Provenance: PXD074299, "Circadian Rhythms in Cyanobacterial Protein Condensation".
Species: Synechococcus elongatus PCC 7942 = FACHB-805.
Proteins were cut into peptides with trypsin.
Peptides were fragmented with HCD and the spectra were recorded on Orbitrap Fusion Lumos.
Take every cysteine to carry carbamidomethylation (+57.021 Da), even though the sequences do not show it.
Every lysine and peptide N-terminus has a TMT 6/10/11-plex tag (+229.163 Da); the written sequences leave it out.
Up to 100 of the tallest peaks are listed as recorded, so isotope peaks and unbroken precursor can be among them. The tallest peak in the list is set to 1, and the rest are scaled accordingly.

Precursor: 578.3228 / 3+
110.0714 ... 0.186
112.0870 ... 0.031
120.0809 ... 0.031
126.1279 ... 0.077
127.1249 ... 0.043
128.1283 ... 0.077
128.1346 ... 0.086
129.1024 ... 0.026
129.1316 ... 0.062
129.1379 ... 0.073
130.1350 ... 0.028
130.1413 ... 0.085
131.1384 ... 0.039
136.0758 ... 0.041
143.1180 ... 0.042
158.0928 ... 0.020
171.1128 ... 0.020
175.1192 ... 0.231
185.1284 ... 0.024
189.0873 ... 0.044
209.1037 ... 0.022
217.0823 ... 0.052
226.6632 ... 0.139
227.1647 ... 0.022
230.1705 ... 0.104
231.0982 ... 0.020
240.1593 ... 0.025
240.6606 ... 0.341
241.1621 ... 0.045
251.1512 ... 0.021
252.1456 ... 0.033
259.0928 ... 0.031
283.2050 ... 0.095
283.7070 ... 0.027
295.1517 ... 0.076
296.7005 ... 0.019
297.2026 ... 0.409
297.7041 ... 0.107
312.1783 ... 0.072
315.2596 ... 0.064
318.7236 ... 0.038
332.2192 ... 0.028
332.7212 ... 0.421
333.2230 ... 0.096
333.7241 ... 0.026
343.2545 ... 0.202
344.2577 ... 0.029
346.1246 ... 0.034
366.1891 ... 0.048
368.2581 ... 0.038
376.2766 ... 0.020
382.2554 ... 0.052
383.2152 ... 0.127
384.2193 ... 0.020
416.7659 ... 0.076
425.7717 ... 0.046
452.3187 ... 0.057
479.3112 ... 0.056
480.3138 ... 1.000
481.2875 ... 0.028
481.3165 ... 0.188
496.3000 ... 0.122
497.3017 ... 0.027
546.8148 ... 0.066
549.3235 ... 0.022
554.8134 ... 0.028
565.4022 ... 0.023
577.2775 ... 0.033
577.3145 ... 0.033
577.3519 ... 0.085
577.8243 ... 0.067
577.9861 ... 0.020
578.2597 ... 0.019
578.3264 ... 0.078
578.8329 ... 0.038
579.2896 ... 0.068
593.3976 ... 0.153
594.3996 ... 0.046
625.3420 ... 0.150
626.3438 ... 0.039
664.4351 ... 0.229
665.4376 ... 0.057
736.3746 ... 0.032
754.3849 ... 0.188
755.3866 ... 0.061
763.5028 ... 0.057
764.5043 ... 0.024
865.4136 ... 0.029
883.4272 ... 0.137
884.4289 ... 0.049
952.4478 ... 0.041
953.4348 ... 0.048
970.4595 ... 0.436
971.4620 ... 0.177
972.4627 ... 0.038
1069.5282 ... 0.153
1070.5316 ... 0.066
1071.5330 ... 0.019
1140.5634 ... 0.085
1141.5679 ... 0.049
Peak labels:
175.1192  y1+
312.1783  y2+
383.2152  y3+
496.3000  y4+
625.3420  y5+
754.3849  y6+
883.4272  y7+
970.4595  y8+
1069.5282  y9+
1140.5634  y10+
343.2545  b1+
480.3138  b2+
240.6606  b2++
593.3976  b3+
297.2026  b3++
664.4351  b4+
332.7212  b4++
763.5028  b5+
382.2554  b5++
425.7717  b6++
554.8134  b8++
158.0928  y1-NH3+
295.1517  y2-NH3+
366.1891  y3-NH3+
736.3746  y6-H2O+
865.4136  y7-H2O+
952.4478  y8-H2O+
953.4348  y8-NH3+
416.7659  b6-H2O++
481.2875  b7-H2O++
315.2596  a1+
452.3187  a2+
565.4022  a3+
578.3264  precursor+++
143.1180  int AV-CO
171.1128  int AV
185.1284  int LA
189.0873  int SE-CO
209.1037  int AH
217.0823  int SE
231.0982  int EE-CO
251.1512  int HL
259.0928  int EE
346.1246  int SEE
110.0714  H immonium
112.0870  R-NH3 immonium
230.1705  cleaved tag
126.1279  reporter ion
127.1249  reporter ion
128.1283  reporter ion
128.1346  reporter ion
129.1316  reporter ion
129.1379  reporter ion
130.1350  reporter ion
130.1413  reporter ion
131.1384  reporter ion
241.1621  b2++ iso1
297.7041  b3++ iso1
333.2230  b4++ iso1
333.7241  b4++ iso2
344.2577  b1+ iso1
384.2193  y3+ iso1
481.3165  b2+ iso1
497.3017  y4+ iso1
594.3996  b3+ iso1
626.3438  y5+ iso1
665.4376  b4+ iso1
755.3866  y6+ iso1
764.5043  b5+ iso1
884.4289  y7+ iso1
971.4620  y8+ iso1
972.4627  y8+ iso2
1070.5316  y9+ iso1
1071.5330  y9+ iso2
1141.5679  y10+ iso1
Best hit: IHLAVSEEELAHR [99%]
Cleavages seen: 12 of 12 | Protein match: Dihydroxy-acid dehydratase (ilvD, Q31QL1) | Neutral mass: 1731.947 Da